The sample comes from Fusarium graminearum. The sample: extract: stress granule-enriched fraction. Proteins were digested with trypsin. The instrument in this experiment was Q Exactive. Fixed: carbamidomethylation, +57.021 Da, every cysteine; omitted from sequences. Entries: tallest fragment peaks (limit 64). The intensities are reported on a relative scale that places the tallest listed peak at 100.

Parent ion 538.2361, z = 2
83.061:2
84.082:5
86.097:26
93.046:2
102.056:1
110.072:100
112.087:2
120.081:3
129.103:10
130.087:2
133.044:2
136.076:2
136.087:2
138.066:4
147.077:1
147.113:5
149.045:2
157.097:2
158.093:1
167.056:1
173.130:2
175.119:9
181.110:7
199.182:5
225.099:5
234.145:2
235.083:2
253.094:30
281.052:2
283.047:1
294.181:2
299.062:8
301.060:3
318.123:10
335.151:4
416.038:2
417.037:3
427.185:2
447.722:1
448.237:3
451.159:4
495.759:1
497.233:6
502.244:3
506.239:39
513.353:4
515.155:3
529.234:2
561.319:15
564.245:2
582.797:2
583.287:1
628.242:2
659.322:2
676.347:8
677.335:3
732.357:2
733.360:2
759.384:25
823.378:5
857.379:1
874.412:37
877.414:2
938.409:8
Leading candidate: HDM(+15.99)DLICR [99%]
Mods: oxidation on M3
Molecular formula: C42H70N14O15S2
Calculated mass: 1074.4587 Da
Error: -0.9 ppm
Order not fixed by the main ion series: none
Peak labels: y1 +R 175.119, y2 +C 335.151, y3 +I 448.237, y4 +L 561.319, y5 +D 676.347, y6 +M(+15.99) 823.378, y7 +D 938.409, b2 +HD 253.094, b4 +M(+15.99)D 515.155, b5 +L 628.242, y1-17 158.093, y2-17 318.123, y5-17 659.322, y6-64 759.384, y7-64 874.412, b2-18 235.083, b4-64 451.159, b5-64 564.245, a2 225.099, precursor-64(2+) 506.239, precursor-18(2+) 529.234, immonium L/I 86.097, immonium H 110.072, immonium R-17 112.087, immonium C(cam) 133.044